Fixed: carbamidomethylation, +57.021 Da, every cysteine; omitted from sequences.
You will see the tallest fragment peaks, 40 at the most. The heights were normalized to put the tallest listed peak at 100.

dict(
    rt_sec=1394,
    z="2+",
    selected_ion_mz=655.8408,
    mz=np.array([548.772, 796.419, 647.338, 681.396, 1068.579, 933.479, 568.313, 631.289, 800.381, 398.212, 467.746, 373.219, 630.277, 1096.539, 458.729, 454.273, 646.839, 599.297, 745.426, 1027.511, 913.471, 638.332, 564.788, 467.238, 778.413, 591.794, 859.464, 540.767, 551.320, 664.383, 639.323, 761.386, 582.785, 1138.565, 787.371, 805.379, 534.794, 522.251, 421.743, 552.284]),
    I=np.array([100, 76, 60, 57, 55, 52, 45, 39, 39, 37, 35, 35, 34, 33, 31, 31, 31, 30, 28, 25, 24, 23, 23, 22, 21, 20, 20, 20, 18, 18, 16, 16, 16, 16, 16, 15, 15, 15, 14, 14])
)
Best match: LTYHDIGLNHK, probability 99%
Elemental formula: C59H91N17O17; Calculated mass: 1309.6779 Da; Precursor mass error: -8.3 ppm; Bonds covered: 10 of 10; Neutral mass: 1309.667 Da; Peptide ends: one end was not made by the enzyme
Fragment annotation:
mz,ion
398.21,y3
458.73,y8-NH3++
467.24,y8++
548.77,y9++
568.31,y5
582.79,b10++
599.30,y10++
630.28,b5
646.84,p-H2O++
681.40,y6
778.41,y7-H2O
796.42,y7
800.38,b7
913.47,b8
933.48,y8
1027.51,b9
1096.54,y9

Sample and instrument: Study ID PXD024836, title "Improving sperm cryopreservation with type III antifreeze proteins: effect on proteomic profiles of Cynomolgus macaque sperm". The sample: organism: Macaca fascicularis; material: sperm. Protease: trypsin. The instrument in this experiment was timsTOF Pro.